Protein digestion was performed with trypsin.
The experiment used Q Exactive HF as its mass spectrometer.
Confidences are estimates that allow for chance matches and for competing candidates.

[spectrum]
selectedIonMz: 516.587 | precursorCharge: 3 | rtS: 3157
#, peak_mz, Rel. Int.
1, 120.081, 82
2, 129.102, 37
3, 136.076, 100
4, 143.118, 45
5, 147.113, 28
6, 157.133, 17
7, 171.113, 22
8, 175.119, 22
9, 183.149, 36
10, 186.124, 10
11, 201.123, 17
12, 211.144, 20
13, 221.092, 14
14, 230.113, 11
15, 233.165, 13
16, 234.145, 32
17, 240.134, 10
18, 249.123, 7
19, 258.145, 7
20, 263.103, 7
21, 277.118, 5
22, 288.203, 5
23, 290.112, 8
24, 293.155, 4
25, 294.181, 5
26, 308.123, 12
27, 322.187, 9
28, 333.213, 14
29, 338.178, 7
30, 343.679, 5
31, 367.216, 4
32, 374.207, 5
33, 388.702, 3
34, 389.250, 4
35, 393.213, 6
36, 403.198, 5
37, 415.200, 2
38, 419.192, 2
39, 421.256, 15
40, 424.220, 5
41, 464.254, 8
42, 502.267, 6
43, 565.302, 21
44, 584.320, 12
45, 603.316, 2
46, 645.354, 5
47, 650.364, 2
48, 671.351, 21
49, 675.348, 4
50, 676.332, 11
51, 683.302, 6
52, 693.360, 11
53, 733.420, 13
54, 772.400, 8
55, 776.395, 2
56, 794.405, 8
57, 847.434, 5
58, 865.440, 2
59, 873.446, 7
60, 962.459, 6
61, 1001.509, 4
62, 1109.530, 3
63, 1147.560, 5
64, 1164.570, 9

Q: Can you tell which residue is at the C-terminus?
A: K (lysine).

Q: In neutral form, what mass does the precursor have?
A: 1546.739 Da, i.e. (m/z − 1.00728) × 3.

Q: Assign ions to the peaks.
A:
ion	m/z
immonium F	120.08
y1-H2O	129.10
immonium Y	136.08
y1	147.11
internal SL	201.12
b2	221.09
internal TQ	230.11
y2	234.15
internal GSL-H2O	240.13
internal GSL	258.15
internal FD	263.10
b3-H2O	290.11
b3	308.12
y3	333.21
y6-H2O^2	338.18
y7-H2O^2	388.70
b4-H2O	403.20
y8-H2O^2	424.22
y4	464.25
y5	565.30
y6-H2O	675.35
y6-NH3	676.33
b6	683.30
y6	693.36
y7-H2O	776.40
y7	794.41
y8-H2O	847.43
y8	865.44
y9-H2O	962.46
y10-H2O	1109.53

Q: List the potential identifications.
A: YGSLFDATQTMVSK (99%)
Further peaks fit a co-eluting peptide: AVPIYQTTSYVFR (3+), giving b2 171.11, y1 175.12, y2 322.19, y3 421.26, y4 584.32, y5 671.35, y6 772.40, y7 873.45, y8 1001.51, y9 1164.57